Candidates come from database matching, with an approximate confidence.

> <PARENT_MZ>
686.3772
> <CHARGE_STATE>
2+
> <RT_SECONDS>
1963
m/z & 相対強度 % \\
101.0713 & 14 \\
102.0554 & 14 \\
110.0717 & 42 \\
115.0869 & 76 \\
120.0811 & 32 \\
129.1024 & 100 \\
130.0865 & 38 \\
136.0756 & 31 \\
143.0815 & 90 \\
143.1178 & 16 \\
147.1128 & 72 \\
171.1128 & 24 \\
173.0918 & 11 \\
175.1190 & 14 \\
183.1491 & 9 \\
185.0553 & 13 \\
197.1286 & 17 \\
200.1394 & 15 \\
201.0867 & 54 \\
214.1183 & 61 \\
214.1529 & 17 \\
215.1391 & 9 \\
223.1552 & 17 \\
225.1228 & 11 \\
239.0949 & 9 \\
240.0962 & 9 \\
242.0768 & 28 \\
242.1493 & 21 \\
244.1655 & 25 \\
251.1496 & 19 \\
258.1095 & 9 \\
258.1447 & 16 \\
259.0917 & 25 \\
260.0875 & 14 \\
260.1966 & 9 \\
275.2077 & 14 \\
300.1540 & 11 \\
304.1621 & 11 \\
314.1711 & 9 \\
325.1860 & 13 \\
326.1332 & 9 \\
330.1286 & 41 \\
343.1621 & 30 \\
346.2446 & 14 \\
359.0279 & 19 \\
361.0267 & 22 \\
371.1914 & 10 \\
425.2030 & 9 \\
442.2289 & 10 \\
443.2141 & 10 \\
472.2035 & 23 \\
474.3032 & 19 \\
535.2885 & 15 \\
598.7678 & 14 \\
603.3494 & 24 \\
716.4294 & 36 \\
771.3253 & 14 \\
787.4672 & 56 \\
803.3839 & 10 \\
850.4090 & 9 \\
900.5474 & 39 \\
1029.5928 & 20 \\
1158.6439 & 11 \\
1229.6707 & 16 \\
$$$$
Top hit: [Carbamyl]-VAEELALEQAKK
Confidence in the match: very strong
Precursor error: -0.5 ppm
Share of listed intensity explained: 64%
Bond coverage: 11 of 11
Taxon: Homo sapiens
Stretches of unproven order: none
Annotation: 101.07 Imm-Q, 102.06 Imm-E, 115.09 a1, 129.10 y1-H2O, 130.09 y1-NH3, 143.08 b1, 147.11 y1, 173.09 internal-AE-CO, 200.14 internal-AK, 201.09 internal-AE, 214.12 b2, 240.10 internal-EQ-H2O, 258.11 internal-EQ, 259.09 internal-EE, 275.21 y2, 314.17 internal-ELA, 330.13 internal-AEE, 343.16 b3, 346.24 y3, 371.19 internal-LEQ, 442.23 internal-ALEQ, 443.21 internal-AEEL, 472.20 b4, 474.30 y4, 603.35 y5, 716.43 y6, 787.47 y7, 900.55 y8, 1029.59 y9, 1158.64 y10, 1229.67 y11

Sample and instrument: The sample was sourced from Homo sapiens. The sample: material: lung tissue; clinical group: lung squamous cell carcinoma tumor; method: label-free LC-MS/MS, Q Exactive, basic reversed-phase fractionation; fraction: bRPLC fraction 03. Proteins were subjected to digestion with trypsin. The technique used to fragment the peptides was HCD.